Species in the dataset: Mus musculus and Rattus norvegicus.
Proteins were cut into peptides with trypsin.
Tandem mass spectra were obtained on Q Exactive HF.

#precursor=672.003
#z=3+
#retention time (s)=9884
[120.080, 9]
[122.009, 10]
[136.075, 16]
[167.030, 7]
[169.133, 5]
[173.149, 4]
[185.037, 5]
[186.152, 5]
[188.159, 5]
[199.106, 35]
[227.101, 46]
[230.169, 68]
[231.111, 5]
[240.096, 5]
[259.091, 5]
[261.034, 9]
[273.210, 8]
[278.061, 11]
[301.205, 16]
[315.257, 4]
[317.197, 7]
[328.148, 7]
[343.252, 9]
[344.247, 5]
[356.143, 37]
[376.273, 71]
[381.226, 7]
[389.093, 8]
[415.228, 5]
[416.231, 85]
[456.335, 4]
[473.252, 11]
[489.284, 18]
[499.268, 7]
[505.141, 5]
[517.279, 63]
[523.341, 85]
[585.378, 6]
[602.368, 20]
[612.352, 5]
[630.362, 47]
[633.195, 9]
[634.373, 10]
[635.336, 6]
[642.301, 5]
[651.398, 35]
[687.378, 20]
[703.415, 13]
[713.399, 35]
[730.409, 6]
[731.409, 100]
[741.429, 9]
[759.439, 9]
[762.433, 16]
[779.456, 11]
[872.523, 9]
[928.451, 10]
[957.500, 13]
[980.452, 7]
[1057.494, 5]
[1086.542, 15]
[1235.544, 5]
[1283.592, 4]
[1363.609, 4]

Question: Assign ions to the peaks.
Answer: [(120.080, "imm F"), (199.106, "int(TP)"), (227.101, "int(PE)"), (230.169, "intact tag"), (259.091, "int(EE)"), (273.210, "a1"), (278.061, "int(C(+45.99)Q)"), (301.205, "b1"), (328.148, "int(TPE)"), (356.143, "int(PEE)"), (376.273, "y1"), (416.231, "b2"), (489.284, "a3"), (499.268, "b3-H2O"), (505.141, "int(PEEC(+45.99))"), (517.279, "b3"), (523.341, "y2"), (602.368, "a4"), (612.352, "b4-H2O"), (630.362, "b4"), (633.195, "int(PEEC(+45.99)Q)"), (634.373, "y3-NH3"), (642.301, "y8(2+)"), (651.398, "y3"), (703.415, "a5"), (713.399, "b5-H2O"), (731.409, "b5"), (762.433, "y4-NH3"), (779.456, "y4"), (928.451, "y5"), (957.500, "b7"), (1057.494, "y6"), (1086.542, "b8"), (1235.544, "b9"), (1283.592, "y8"), (1363.609, "b10")]

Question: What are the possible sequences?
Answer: (+229.16)-ADTLTPEEC(+45.99)QQFK(+229.16)
Confidence: 99%

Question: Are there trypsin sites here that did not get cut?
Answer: Missed cleavages: none.